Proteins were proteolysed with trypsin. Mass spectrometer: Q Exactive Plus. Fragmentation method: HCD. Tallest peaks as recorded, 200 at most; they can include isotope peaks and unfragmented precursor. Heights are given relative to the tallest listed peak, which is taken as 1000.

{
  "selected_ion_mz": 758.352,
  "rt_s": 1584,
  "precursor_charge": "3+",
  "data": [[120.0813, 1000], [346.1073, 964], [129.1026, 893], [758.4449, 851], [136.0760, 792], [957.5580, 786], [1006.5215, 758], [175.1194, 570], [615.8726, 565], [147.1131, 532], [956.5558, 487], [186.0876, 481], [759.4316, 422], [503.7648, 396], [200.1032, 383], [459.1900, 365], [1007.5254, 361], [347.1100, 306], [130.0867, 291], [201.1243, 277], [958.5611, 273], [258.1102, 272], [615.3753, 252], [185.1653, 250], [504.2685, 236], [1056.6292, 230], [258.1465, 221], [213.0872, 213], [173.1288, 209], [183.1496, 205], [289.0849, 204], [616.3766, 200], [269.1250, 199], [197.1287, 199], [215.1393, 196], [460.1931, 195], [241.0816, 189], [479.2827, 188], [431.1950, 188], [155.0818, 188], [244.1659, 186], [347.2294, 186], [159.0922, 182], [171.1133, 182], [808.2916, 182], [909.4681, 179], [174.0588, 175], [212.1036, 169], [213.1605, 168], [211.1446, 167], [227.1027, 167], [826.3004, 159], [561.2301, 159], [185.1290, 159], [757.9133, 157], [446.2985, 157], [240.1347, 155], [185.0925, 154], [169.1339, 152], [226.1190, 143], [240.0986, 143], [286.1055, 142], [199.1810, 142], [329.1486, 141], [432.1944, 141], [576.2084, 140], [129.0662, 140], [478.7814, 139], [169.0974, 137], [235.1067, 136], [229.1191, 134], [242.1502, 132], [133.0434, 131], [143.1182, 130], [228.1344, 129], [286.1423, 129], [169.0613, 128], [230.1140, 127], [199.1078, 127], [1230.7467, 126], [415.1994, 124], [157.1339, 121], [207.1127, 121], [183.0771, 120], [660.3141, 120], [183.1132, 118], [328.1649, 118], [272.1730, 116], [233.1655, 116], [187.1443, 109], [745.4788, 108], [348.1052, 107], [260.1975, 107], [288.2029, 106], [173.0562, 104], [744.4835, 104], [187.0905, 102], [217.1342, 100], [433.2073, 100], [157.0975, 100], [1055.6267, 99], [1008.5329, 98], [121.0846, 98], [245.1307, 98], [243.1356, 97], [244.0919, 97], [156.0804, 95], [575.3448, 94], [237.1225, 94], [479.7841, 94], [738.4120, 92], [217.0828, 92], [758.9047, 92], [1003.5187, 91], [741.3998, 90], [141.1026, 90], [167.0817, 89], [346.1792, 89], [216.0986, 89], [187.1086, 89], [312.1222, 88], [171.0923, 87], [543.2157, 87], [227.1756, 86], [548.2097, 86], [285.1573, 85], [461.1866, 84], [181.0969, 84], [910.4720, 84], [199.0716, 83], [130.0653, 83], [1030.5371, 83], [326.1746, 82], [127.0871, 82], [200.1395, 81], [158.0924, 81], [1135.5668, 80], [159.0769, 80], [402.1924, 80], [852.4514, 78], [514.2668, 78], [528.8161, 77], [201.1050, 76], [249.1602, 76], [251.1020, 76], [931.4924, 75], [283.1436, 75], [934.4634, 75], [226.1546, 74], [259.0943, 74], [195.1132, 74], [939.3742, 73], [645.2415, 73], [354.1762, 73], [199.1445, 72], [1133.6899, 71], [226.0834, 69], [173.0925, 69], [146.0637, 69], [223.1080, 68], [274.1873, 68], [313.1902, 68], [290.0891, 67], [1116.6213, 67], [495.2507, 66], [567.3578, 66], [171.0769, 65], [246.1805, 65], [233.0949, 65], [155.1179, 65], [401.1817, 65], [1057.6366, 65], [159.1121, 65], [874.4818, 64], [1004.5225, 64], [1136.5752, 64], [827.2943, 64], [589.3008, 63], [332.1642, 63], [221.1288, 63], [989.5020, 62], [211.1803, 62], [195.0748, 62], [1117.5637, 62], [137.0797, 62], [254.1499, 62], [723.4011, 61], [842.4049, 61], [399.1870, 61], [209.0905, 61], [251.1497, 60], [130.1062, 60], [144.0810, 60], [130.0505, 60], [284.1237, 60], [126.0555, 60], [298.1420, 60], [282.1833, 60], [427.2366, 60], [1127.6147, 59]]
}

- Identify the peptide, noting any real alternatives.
  N[Deamidated]GSC[Carbamidomethyl]GVSYIAQEPGNYEVSIK
Assignment confidence: 0.98
Alternatives: nothing close

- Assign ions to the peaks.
  129.1026 y1-H2O
136.0760 immonium Y
1006.5215 y9
147.1131 y1
503.7648 y9++
1007.5254 y9 13C
130.0867 y1-NH3
504.2685 y9++ 13C
215.1393 y4-NH3++
347.2294 y3
808.2916 b8-H2O
909.4681 y8
826.3004 b8
446.2985 y4
576.2084 b6
133.0434 immonium C(cam)
260.1975 y2
173.0562 b2
1008.5329 y9 13C2
575.3448 y5
738.4120 y6
910.4720 y8 13C
1135.5668 y10
852.4514 y7
495.2507 y9-NH3++
1136.5752 y10 13C
989.5020 y9-NH3
1117.5637 y10-H2O
137.0797 immonium Y 13C

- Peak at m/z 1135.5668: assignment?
  m/z 1135.5668 is y10: the last 10 residues (EPGNYEVSIK), charge 1+.